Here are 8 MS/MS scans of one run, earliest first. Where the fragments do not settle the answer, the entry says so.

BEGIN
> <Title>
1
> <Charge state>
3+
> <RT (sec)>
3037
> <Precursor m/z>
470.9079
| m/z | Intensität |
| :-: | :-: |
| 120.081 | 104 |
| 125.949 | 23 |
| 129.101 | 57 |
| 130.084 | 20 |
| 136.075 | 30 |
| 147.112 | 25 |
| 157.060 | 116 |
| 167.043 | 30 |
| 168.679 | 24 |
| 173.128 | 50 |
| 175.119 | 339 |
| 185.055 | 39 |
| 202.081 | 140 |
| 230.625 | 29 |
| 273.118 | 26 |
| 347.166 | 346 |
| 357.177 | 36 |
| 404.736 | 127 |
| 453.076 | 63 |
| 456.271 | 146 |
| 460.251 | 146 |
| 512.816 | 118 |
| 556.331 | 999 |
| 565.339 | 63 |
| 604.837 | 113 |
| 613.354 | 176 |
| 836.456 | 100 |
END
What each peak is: {"y1": 175.119, "b2-NH3": 185.055, "b2": 202.081, "y2-NH3": 273.118, "y3": 347.166, "y8-H3PO4++": 456.271, "y4": 460.251, "y9-H3PO4++": 512.816, "y10-H3PO4++": 556.331, "y11-H3PO4++": 613.354}
Proposed peptides:
1) SNSLRLS[Phospho]LIGDR, probability 98%
Theoretical neutral mass: 1409.7028 Da; Share of listed intensity explained: 71%; Organism: Homo sapiens

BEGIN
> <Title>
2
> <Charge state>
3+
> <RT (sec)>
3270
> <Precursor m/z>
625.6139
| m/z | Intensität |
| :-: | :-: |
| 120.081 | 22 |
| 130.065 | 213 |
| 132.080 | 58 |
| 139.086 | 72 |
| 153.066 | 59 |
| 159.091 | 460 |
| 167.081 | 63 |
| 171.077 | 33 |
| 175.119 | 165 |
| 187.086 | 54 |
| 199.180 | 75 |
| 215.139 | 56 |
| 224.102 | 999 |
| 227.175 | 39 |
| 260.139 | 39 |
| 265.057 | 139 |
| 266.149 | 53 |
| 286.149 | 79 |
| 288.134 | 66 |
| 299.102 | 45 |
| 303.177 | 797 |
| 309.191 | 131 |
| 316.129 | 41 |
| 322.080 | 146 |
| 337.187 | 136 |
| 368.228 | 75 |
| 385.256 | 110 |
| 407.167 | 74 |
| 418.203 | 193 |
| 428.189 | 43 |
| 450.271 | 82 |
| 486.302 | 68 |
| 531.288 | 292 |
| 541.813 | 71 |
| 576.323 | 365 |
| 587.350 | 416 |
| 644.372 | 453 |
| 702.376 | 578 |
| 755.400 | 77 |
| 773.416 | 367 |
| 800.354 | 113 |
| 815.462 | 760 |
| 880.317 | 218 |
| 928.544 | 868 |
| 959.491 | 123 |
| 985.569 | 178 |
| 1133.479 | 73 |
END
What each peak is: {"imm. W": 159.091, "y1": 175.119, "y4++": 266.149, "y2-NH3": 286.149, "y2": 303.177, "y3": 418.203, "b4-H3PO4": 428.189, "y4": 531.288, "y5": 644.372, "y6-H2O": 755.400, "y6": 773.416, "y7": 959.491, "b10-H3PO4": 1133.479}
Proposed peptides:
1) DRSS[Phospho]TTSTWELLDQR, probability 25%
2) DRSSTTS[Phospho]TWELLDQR, probability 25%
3) DRS[Phospho]STTSTWELLDQR, probability 20%
4) DRSST[Phospho]TSTWELLDQR, probability 10%
Same sequence; the site is what is uncertain.
Organism: Homo sapiens

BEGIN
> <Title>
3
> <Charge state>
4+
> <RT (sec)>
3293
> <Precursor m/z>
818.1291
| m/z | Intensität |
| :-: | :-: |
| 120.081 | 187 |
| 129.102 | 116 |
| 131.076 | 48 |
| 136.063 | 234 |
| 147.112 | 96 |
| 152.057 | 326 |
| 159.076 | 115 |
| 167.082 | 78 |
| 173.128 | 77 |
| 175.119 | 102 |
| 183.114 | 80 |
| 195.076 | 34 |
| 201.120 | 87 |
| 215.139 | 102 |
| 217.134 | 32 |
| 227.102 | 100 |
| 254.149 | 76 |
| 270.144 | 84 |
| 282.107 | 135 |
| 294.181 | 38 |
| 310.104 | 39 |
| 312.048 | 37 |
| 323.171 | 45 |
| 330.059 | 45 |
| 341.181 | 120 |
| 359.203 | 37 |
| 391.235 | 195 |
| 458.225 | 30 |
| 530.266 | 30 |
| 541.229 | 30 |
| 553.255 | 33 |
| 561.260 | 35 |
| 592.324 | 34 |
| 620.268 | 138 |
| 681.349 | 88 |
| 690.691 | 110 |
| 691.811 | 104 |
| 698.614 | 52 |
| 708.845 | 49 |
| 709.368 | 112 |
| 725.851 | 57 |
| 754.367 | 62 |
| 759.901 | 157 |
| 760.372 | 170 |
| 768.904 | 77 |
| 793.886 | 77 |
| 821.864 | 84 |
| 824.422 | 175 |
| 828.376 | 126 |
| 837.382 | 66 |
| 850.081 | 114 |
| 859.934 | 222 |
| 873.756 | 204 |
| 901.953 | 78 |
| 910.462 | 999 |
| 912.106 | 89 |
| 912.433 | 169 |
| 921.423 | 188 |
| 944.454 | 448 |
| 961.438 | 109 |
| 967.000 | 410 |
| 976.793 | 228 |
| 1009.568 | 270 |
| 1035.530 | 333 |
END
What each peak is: {"imm. F": 120.081, "y1-H2O": 129.102, "y1": 147.112, "b2": 159.076, "internal IT": 215.139, "b3-H2O": 254.149, "y2": 294.181, "b4-H3PO4": 341.181, "y3": 391.235, "b6-H3PO4": 553.255, "b12-H3PO4++": 620.268, "y19+++": 690.691, "y13++": 709.368, "y14++": 759.901, "y15++": 824.422, "y23+++": 850.081, "y16++": 859.934, "y24+++": 873.756, "y17-NH3++": 901.953, "y17++": 910.462, "y25+++": 912.106, "y25+++ M+1": 912.433, "y26+++": 944.454, "y18++": 967.000, "y19++": 1035.530}
Proposed peptides:
1) ASLS[Phospho]PDASDFEHITAETPSRPLSSTSNPFK, probability 85%
2) ASLSPDAS[Phospho]DFEHITAETPSRPLSSTSNPFK, probability 10%
Same sequence; the site is what is uncertain.
Theoretical neutral mass: 3268.4925 Da; Share of listed intensity explained: 57%; Organism: Homo sapiens

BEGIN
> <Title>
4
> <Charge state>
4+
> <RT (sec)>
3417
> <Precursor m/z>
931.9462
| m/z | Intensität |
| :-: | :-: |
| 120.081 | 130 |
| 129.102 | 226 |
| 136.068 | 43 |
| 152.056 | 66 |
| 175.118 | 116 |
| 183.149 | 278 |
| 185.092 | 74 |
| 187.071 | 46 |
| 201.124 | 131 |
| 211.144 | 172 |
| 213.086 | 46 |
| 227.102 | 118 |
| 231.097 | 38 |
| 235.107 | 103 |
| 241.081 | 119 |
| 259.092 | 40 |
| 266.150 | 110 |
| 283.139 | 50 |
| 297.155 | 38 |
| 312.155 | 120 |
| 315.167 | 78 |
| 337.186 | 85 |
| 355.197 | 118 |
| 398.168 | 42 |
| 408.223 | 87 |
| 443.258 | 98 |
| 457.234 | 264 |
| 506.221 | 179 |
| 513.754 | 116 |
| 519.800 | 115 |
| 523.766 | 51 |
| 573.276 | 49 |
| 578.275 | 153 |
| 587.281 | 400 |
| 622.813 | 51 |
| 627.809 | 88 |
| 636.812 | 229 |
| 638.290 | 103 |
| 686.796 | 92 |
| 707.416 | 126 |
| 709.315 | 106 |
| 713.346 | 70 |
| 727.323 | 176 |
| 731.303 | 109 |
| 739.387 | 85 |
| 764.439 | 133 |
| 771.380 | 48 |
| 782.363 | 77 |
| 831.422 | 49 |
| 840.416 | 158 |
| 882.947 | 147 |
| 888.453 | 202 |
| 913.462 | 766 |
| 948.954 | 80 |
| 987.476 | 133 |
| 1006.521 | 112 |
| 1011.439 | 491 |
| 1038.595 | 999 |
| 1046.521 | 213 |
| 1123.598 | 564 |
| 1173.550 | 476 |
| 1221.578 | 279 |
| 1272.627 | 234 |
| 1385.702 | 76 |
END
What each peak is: {"imm. F": 120.081, "a2": 129.102, "internal PL-CO": 183.149, "internal GE": 187.071, "y2-H3PO4": 201.124, "internal PL": 211.144, "internal TE-H2O": 213.086, "internal EP": 227.102, "internal TE": 231.097, "internal PAGG": 283.139, "b4-H2O": 297.155, "b4": 315.167, "internal PEK-H2O": 337.186, "internal PEK": 355.197, "internal PAGGD": 398.168, "b5": 443.258, "y8-H3PO4++": 457.234, "y8++": 506.221, "b12-H2O++": 513.754, "b13-H2O++": 578.275, "b13++": 587.281, "b14-H2O++": 627.809, "b14++": 636.812, "internal PEKTQE": 713.346, "b10": 840.416, "y8-H3PO4": 913.462, "b21-NH3++": 948.954, "b11": 987.476, "y8": 1011.439, "y10-H3PO4": 1123.598, "b13": 1173.550, "y10": 1221.578, "b14": 1272.627, "b15": 1385.702}
Proposed peptides:
1) VGGTKPAGGDFGEVLNSAANASATTTEPLPEKTQES[Phospho]L, probability 80%
2) VGGTKPAGGDFGEVLNSAANASATTTEPLPEKT[Phospho]QESL, probability 5%
Same sequence; the site is what is uncertain.
Organism: Homo sapiens

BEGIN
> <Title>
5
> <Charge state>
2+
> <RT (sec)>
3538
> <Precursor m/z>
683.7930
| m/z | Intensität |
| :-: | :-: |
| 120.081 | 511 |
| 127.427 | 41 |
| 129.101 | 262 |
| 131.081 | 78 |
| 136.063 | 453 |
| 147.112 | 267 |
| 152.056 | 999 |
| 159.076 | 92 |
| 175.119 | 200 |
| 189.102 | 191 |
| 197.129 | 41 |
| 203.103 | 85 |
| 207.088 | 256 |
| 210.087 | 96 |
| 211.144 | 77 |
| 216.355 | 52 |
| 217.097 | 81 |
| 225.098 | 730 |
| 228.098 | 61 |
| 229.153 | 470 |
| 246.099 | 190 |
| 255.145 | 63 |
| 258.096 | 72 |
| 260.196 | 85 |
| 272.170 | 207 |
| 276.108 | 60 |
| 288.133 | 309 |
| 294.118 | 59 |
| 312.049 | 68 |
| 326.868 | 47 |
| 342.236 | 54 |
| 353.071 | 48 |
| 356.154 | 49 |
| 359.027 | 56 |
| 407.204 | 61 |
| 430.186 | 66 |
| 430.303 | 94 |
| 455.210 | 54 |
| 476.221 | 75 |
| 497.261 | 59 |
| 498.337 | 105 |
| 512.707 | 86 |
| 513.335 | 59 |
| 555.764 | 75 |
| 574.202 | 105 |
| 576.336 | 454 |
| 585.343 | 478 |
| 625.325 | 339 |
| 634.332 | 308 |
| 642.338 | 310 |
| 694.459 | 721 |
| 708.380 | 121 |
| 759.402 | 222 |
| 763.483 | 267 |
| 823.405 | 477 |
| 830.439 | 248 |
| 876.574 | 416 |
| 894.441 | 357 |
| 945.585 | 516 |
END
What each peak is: {"imm. F": 120.081, "y1-H2O": 129.101, "a2": 131.081, "y1": 147.112, "b2": 159.076, "b3-H3PO4": 228.098, "y2": 260.196, "y4": 430.303, "y5-CH4SO": 513.335, "y10-H3PO4++": 555.764, "y6": 708.380, "y7-CH4SO": 759.402, "y7": 823.405, "y8-CH4SO": 830.439, "y8": 894.441}
Proposed peptides:
1) ASS[Phospho]FADMM[Oxidation]GILK, probability 55%
2) ASS[Phospho]FADM[Oxidation]MGILK, probability 40%
3) AS[Phospho]SFADM[Oxidation]MGILK, probability 5%
Same sequence; the site is what is uncertain.
Organism: Homo sapiens

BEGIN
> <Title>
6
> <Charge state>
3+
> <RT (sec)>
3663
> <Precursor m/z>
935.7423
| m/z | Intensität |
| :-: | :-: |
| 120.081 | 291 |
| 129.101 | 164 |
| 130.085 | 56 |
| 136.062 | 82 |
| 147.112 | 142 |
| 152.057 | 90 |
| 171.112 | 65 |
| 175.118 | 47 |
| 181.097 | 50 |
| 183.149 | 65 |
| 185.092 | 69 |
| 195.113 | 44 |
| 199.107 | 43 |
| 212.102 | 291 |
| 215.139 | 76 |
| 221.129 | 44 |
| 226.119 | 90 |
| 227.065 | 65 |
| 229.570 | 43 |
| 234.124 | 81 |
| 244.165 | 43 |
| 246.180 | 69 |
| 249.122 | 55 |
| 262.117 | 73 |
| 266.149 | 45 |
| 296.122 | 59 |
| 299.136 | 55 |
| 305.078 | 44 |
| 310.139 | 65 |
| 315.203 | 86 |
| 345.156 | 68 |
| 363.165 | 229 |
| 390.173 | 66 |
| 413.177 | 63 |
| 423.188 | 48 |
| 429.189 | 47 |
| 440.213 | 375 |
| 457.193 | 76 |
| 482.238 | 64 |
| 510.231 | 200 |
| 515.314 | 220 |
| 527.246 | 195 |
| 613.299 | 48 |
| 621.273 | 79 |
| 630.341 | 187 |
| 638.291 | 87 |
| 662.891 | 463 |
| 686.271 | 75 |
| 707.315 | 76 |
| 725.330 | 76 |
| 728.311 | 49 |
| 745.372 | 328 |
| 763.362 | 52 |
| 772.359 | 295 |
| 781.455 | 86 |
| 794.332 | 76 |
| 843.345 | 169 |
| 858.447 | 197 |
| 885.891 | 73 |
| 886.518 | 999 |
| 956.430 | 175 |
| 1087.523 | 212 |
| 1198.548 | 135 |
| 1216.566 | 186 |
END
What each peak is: {"imm. F": 120.081, "y1-H2O": 129.101, "y1-NH3": 130.085, "y1": 147.112, "internal PT-CO": 171.112, "internal PT-H2O": 181.097, "internal SP": 185.092, "internal PT": 199.107, "internal PN": 212.102, "a2": 221.129, "internal NF-CO": 234.124, "y2": 246.180, "b2": 249.122, "internal NF": 262.117, "internal SPN": 299.136, "y3-H3PO4": 315.203, "b3-H2O": 345.156, "b3": 363.165, "internal NFQ": 390.173, "y3": 413.177, "internal PNID": 440.213, "internal PTEE": 457.193, "a4": 482.238, "b4": 510.231, "y5-H3PO4": 515.314, "y5": 613.299, "y6-H3PO4": 630.341, "b5": 638.291, "b6-H2O": 707.315, "y7-H3PO4": 745.372, "y14-H3PO4++": 772.359, "y7": 843.345, "y8-H3PO4": 858.447, "y8": 956.430, "y10-H3PO4": 1087.523, "y11-H3PO4": 1216.566}
Proposed peptides:
1) FTNFQSPNIDPTEENDLDDSLS[Phospho]VK, probability 95%
Theoretical neutral mass: 2804.2066 Da; Share of listed intensity explained: 60%; Organism: Homo sapiens

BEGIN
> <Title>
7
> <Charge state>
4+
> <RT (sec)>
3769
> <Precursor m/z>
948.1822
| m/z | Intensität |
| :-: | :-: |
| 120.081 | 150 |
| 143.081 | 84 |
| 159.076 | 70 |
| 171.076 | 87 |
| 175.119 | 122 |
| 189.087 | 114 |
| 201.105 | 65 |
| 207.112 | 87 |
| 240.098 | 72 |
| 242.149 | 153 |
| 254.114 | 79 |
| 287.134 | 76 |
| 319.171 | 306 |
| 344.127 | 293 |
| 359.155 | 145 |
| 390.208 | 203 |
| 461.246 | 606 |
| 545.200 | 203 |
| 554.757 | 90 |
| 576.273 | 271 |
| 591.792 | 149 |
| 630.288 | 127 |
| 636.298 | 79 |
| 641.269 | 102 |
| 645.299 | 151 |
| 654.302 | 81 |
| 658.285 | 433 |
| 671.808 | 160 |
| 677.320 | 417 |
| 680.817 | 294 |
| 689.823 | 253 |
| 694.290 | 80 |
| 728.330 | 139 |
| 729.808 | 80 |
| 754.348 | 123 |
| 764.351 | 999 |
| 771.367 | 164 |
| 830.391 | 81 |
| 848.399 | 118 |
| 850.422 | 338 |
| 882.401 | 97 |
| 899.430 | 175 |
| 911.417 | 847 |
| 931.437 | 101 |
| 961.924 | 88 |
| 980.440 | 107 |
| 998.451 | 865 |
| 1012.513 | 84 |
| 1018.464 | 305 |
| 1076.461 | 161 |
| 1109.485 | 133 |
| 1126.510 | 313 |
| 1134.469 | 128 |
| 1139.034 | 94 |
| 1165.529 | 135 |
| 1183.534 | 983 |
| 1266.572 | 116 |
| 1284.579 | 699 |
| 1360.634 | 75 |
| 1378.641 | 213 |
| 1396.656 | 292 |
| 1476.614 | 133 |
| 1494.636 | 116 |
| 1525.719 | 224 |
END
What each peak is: {"imm. F": 120.081, "internal AA": 143.081, "internal TG": 159.076, "b2-H2O": 171.076, "y1": 175.119, "b2": 189.087, "internal IQ": 242.149, "internal TGQ": 287.134, "y3": 319.171, "internal PMD": 344.127, "b4-H3PO4": 359.155, "y4": 390.208, "y5": 461.246, "internal PMDSN": 545.200, "y11-H2O++": 554.757, "y6": 576.273, "internal PMDSNL": 658.285, "y7": 677.320, "y8": 764.351, "y9": 911.417, "y10-H2O": 980.440, "y10": 998.451, "b20++": 1076.461, "y11-NH3": 1109.485, "y11": 1126.510, "b10": 1134.469, "y12-H2O": 1165.529, "y12": 1183.534, "y13-H2O": 1266.572, "y13": 1284.579, "b14-H2O": 1476.614, "b14": 1494.636, "y15": 1525.719}
Proposed peptides:
1) STST[Phospho]PNVHMVSTTAPMDSNLIQLTGQSFSTDAAGSR, probability 60%
2) STS[Phospho]TPNVHMVSTTAPMDSNLIQLTGQSFSTDAAGSR, probability 25%
3) STSTPNVHMVS[Phospho]TTAPMDSNLIQLTGQSFSTDAAGSR, probability 5%
Same sequence; the site is what is uncertain.
Organism: Homo sapiens

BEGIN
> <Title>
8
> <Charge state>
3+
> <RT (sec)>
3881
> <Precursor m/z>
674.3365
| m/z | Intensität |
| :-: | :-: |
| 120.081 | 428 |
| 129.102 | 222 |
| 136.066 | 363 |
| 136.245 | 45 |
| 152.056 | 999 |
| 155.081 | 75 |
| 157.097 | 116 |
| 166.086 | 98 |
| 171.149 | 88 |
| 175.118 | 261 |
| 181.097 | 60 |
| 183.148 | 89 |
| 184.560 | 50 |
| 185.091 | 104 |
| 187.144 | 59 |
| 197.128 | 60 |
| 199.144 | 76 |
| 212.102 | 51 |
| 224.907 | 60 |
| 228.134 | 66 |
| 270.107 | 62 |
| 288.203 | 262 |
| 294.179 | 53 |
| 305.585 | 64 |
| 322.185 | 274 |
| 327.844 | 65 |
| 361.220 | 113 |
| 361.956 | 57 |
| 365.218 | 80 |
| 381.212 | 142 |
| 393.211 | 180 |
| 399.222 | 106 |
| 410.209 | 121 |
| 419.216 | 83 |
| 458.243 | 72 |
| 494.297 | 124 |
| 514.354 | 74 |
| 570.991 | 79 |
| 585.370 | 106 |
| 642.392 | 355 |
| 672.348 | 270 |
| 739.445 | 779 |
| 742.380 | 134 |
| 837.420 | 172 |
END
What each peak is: {"a2": 157.097, "y1": 175.118, "b2": 185.091, "y2": 288.203, "b4-H2O": 381.212, "b4": 399.222, "y7-H2O++": 410.209, "y7++": 419.216, "b5-H2O": 494.297, "y5-H3PO4": 585.370, "y6-H3PO4": 642.392, "y7-H3PO4": 739.445, "y7": 837.420}
Proposed peptides:
1) SPLTILQDDNSPGT[Phospho]LTLR, probability 50%
2) SPLTILQDDNSPGTLT[Phospho]LR, probability 40%
Same sequence; the site is what is uncertain.
Organism: Homo sapiens

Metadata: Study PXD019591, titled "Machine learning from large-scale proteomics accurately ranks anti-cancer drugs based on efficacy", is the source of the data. The sample comes from Homo sapiens. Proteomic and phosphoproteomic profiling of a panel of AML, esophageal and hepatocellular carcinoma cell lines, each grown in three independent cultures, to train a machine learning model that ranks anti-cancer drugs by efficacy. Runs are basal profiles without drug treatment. Recorded for this sample: material: cancer cell line. Proteolysis was carried out with trypsin. Instrument of acquisition: Q Exactive Plus.